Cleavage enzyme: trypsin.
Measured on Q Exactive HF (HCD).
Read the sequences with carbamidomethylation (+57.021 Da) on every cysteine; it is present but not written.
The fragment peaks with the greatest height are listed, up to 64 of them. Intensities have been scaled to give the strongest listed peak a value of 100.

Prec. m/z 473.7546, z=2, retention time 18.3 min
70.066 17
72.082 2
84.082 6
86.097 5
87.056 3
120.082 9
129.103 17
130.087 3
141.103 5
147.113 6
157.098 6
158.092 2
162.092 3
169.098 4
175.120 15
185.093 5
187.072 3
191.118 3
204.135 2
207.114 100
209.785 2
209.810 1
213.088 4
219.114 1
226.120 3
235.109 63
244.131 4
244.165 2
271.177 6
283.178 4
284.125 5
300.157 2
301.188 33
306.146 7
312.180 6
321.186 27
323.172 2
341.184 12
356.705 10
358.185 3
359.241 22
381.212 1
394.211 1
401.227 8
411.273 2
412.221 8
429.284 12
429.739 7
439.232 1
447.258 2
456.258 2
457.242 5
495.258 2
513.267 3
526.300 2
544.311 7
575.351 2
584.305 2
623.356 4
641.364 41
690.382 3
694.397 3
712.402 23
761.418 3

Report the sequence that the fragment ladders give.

The 2+ precursor at m/z 473.7546 corresponds to a neutral mass of 945.495 Da.

y ions read from the C-terminal end; the starting point is water plus a proton (19.018):
y1 147.113: +128.095 = K
y2 204.135: +57.022 = G
y3 301.188: +97.053 = P
y4 429.284: +128.096 = K
y5 544.311: +115.027 = D
y6 641.364: +97.053 = P
y7 712.402: +71.038 = A
Remaining mass between the last y ion and MH+: 234.10 = tentatively A + Y, or F + S, or H + P, order unknown

The b ions, taken from the N-terminus, build up from a proton (1.007):
b2 235.109: +234.102 = tentatively A + Y, or F + S, or H + P, order unknown
b3 306.146: +71.037 = A

The steps fix [234.102 Da]APDKPGK, where a mass stands for residues that they leave open.

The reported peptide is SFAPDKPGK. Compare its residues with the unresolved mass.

SF weighs 234.100, for the gap of 234.102.
Its calculated mass is 945.492 Da, and the precursor gives 945.495.

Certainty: 99%
Explained peaks:
147.113,y1
204.135,y2
301.188,y3
429.284,y4
544.311,y5
641.364,y6
321.186,y6²⁺
712.402,y7
356.705,y7²⁺
235.109,b2
306.146,b3
129.103,y1-H2O
130.087,y1-NH3
283.178,y3-H2O
411.273,y4-H2O
526.300,y5-H2O
623.356,y6-H2O
312.180,y6-H2O²⁺
694.397,y7-H2O
207.114,a2
141.103,AP-CO internal
169.098,AP internal
185.093,PD-CO internal
191.118,FA-CO internal
213.088,PD internal
219.114,FA internal
244.131,DK internal
284.125,APD internal
341.184,PDK internal
412.221,APDK internal
495.258,PDKPG internal
70.066,immonium P
84.082,immonium K-NH3
120.082,immonium F